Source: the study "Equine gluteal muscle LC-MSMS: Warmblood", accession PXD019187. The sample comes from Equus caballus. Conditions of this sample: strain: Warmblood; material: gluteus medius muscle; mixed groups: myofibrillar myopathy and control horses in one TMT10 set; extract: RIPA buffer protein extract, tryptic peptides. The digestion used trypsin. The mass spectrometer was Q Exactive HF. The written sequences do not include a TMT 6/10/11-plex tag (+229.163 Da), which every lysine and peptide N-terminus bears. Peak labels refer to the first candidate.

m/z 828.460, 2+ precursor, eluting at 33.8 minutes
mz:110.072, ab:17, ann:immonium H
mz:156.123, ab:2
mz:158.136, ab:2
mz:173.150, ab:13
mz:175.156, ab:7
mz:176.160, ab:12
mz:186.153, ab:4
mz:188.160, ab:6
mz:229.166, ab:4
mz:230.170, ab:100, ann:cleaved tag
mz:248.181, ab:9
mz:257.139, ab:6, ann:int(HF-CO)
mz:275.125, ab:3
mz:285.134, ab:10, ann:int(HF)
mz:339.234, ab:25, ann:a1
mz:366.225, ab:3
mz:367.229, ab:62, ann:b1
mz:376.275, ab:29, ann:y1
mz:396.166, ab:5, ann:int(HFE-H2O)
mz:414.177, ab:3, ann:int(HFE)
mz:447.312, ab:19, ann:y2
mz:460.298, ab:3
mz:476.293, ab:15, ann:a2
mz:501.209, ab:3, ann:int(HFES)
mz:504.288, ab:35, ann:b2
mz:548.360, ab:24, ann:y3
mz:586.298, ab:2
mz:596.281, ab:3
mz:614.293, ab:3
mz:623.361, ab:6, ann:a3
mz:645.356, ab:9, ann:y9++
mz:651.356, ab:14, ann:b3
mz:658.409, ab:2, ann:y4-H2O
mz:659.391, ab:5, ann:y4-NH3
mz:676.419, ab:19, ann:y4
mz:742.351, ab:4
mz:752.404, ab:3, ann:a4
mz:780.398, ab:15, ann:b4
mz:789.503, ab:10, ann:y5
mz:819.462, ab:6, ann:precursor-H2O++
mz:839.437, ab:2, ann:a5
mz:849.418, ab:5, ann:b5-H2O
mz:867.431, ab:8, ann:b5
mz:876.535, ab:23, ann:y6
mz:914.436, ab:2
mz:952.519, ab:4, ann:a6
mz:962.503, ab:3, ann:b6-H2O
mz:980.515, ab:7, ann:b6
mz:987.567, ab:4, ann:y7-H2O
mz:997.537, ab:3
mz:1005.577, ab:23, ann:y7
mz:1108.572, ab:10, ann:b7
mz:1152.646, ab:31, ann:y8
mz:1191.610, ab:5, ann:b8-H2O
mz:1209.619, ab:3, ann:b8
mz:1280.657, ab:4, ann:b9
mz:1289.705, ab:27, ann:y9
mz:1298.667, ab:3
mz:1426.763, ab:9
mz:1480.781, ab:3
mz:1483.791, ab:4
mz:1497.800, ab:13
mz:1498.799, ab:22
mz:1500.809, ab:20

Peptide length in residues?
The peptide has 10 residues.

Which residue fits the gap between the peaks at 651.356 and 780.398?
The gap comes to 129.042. The residue that fits is glutamate (E), residue mass 129.043.

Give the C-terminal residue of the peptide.
Lysine (K)

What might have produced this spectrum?
HHFESLQTAK
Chance of being right: 0.99

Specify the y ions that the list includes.
y1, y2, y3, y4, y5, y6, y7, y8 and y9.

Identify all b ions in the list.
b1, b2, b3, b4, b5, b6, b7, b8 and b9.

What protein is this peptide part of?
Myc box-dependent-interacting protein 1 (BIN1, A0A3Q2KPL5), residues 155 to 164.